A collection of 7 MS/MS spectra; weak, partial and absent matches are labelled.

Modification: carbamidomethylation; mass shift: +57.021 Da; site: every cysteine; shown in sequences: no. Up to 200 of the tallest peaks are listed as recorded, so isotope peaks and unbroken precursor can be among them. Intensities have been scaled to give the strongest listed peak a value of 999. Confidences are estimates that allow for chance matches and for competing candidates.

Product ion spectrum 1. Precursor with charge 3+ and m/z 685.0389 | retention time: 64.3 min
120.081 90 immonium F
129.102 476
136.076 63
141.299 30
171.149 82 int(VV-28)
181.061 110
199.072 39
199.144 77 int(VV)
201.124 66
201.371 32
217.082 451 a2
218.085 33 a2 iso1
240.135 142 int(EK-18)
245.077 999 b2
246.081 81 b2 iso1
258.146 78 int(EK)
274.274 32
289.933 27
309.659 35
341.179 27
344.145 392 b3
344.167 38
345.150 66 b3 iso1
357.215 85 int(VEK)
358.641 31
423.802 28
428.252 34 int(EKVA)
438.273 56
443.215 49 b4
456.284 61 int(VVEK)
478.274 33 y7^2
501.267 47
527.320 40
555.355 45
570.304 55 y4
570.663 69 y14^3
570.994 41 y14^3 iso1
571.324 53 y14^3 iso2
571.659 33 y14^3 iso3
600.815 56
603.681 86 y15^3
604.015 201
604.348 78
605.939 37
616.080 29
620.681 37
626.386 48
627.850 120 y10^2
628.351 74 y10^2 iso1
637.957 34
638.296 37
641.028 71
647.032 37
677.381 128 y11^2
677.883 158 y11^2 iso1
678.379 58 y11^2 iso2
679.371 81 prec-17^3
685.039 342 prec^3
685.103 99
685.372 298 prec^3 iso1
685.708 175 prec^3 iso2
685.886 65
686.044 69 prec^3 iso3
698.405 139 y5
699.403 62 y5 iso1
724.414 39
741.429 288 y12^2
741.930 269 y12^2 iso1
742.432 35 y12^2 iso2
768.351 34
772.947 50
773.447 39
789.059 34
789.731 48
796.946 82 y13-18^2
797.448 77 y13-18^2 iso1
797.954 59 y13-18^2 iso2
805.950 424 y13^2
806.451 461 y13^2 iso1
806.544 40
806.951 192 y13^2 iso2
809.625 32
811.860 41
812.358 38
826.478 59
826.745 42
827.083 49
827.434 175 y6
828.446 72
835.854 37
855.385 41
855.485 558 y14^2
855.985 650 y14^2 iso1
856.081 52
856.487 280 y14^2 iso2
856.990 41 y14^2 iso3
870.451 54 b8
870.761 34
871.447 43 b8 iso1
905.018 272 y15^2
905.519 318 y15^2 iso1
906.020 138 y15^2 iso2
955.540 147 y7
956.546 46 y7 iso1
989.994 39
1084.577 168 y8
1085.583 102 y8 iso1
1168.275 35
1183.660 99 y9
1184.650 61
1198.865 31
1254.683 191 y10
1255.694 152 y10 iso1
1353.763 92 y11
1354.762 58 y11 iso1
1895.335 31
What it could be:
1. DEVVEKVAVEKEKRTFF: 99%
Modifications: none
Organism: Trichoplusia ni

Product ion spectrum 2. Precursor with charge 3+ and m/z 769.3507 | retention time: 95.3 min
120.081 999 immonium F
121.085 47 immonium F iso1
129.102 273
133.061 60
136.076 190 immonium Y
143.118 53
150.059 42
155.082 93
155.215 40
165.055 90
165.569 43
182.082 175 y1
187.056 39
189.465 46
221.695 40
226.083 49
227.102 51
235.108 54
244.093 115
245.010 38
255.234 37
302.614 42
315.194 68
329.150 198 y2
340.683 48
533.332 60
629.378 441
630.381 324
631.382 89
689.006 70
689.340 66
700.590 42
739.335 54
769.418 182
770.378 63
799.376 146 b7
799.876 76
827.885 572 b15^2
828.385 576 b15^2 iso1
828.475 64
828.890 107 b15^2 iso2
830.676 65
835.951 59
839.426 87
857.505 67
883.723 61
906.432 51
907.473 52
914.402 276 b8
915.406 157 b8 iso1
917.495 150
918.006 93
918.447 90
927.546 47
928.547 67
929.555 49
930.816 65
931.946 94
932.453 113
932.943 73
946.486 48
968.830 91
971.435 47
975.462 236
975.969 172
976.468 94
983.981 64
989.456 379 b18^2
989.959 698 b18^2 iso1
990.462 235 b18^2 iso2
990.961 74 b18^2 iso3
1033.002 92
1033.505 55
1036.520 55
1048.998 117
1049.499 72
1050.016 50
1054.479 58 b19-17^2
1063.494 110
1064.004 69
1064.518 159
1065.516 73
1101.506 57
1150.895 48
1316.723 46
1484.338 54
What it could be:
1. DGERPPFDGPPRFEGPPEFY: 90%
Modifications: none
Organism: Trichoplusia ni

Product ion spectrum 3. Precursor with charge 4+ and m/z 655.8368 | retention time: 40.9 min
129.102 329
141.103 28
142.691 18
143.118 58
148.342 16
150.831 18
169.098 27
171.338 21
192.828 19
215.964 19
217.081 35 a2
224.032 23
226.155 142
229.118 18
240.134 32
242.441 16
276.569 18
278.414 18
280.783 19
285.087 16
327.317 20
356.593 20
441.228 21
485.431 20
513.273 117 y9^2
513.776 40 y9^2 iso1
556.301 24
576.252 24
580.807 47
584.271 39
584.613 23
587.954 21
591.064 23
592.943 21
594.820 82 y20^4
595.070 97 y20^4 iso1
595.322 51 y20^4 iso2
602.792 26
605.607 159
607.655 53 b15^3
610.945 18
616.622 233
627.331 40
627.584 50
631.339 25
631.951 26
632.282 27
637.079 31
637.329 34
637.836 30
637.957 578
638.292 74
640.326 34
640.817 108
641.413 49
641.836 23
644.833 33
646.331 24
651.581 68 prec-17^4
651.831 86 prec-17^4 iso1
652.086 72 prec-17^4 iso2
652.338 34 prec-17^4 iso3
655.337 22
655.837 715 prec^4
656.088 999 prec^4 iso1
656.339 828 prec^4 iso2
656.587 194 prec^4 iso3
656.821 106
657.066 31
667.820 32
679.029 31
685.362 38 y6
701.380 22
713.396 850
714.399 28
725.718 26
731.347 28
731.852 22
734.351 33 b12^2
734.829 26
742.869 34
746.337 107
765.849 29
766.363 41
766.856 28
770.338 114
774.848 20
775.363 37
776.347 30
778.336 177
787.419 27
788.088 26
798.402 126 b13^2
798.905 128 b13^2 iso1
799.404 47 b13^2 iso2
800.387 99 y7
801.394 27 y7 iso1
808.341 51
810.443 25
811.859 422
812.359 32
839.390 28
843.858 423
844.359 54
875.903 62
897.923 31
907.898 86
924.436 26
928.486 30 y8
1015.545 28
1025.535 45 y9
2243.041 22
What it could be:
1. DEWRPAERQTPTKPKDNLRPEG: 60%
2. anything else: 40%

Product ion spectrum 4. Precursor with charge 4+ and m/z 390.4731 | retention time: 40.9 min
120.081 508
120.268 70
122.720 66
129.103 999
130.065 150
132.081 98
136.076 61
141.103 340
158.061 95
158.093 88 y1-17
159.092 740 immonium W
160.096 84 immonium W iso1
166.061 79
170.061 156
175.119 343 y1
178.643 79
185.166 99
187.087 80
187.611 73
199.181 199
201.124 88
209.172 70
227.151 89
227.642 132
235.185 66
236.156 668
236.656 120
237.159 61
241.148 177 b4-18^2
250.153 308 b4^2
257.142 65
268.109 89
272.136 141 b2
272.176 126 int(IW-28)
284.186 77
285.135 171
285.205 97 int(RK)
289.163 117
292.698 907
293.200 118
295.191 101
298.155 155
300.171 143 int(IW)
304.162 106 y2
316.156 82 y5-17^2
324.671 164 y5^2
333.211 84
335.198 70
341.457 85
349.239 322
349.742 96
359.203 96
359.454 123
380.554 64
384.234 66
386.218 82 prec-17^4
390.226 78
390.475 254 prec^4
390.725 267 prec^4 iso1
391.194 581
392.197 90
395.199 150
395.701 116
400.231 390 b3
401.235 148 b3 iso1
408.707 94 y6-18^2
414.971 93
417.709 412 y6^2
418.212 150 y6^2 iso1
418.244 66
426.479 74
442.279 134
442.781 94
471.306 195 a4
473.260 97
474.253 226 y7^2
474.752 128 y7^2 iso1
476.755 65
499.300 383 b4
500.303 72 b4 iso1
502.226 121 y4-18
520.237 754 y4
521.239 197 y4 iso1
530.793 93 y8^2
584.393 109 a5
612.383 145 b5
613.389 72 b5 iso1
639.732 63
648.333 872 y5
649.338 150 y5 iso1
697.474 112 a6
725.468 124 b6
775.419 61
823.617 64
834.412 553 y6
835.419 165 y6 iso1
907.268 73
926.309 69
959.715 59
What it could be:
1. DRKVIIWKESER: 99%
Modifications: none
Organism: Trichoplusia ni

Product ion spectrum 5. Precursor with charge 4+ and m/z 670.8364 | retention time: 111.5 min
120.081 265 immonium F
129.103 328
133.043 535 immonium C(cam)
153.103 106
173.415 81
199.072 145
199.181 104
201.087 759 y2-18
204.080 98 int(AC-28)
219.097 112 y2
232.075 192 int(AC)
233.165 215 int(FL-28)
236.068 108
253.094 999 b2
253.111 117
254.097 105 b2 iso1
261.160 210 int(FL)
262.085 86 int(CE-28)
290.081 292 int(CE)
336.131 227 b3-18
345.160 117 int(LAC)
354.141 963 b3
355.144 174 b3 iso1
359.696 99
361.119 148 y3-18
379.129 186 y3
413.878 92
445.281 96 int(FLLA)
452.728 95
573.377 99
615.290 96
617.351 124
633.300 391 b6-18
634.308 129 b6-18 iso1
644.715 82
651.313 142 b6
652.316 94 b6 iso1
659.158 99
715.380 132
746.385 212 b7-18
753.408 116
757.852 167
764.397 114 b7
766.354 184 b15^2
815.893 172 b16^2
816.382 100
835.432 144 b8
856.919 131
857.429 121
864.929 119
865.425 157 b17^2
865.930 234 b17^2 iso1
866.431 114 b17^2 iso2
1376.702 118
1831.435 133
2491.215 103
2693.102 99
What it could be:
1. DHTPLSLACAGGHVDVVKFLLACEA: 90%
Modifications: only the fixed ones
Organism: Trichoplusia ni

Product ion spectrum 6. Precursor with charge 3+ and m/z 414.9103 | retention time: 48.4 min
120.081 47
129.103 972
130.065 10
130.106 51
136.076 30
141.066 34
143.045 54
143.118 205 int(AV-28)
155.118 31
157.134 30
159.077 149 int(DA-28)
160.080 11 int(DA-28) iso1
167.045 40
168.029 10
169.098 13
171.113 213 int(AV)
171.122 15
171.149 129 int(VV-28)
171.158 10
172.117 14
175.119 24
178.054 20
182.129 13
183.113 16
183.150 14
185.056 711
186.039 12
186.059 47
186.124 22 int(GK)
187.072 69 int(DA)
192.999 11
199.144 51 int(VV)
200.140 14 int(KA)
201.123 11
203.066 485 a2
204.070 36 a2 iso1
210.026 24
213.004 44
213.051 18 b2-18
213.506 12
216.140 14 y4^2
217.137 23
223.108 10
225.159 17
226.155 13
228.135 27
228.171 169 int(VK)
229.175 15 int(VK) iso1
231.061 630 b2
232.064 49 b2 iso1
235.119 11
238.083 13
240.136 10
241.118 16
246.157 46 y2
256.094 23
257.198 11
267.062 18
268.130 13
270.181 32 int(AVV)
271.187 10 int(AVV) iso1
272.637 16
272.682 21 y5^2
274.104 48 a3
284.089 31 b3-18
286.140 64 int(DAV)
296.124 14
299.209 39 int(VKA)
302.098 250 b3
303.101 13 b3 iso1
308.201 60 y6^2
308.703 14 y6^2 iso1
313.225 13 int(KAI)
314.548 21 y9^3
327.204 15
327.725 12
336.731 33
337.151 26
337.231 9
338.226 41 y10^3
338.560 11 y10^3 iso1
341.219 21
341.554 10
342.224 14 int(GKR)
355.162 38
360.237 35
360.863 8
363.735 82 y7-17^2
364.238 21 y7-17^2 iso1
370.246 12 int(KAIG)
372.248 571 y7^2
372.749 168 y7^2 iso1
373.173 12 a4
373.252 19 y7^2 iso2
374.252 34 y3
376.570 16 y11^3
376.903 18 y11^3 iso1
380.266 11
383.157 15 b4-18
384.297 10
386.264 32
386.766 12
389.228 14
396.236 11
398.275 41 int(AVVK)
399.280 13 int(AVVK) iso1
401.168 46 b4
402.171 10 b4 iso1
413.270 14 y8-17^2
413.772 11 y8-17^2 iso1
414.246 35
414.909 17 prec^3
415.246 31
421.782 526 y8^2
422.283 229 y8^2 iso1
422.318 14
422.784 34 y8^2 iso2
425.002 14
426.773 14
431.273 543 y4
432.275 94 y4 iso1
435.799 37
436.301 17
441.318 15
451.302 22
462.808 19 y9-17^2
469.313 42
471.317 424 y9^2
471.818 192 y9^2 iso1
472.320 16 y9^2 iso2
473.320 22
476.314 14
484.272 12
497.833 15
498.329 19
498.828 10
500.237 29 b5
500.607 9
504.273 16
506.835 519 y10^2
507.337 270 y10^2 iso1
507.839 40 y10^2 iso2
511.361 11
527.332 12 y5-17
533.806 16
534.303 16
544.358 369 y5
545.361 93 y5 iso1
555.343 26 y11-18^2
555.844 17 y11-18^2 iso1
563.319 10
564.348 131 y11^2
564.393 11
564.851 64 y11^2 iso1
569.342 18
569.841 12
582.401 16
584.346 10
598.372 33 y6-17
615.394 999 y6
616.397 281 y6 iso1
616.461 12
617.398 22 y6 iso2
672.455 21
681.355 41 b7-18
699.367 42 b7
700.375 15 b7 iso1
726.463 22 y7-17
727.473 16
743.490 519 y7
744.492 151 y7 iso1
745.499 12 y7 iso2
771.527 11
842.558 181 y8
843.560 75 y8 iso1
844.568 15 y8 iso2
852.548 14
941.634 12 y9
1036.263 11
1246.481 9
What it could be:
1. DDAVVKAIGKRA: 99%
Modifications: none
Organism: Trichoplusia ni

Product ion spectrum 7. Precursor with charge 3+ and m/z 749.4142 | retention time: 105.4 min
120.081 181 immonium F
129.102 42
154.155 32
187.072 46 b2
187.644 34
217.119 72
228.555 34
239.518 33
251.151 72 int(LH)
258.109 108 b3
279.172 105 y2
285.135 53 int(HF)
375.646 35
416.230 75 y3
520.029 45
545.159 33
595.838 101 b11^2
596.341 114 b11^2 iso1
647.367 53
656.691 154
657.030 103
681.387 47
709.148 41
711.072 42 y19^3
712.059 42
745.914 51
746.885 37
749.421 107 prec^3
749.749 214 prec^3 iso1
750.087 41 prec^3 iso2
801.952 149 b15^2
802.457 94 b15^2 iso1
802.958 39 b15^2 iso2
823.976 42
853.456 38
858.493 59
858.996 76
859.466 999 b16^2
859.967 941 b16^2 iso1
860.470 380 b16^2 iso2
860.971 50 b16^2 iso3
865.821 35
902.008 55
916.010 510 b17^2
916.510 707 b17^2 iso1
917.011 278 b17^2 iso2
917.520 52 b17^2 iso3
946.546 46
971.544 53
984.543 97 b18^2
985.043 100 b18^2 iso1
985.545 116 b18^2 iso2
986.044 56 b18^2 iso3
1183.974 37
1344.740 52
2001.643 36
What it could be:
1. DAAVPVLRRPDVAEIDLHFL: 90%
Modifications: none
Organism: Trichoplusia ni

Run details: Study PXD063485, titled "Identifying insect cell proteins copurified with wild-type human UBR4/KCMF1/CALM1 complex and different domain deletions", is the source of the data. Source species: Trichoplusia ni. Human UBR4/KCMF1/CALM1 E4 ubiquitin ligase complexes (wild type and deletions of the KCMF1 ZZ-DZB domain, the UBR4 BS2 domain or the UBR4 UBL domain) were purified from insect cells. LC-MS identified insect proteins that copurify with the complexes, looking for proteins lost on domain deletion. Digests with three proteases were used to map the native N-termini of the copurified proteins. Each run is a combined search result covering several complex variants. The peptides result from digestion with Asp-N. Mass spectrometer Orbitrap Exploris 480, fragmentation HCD.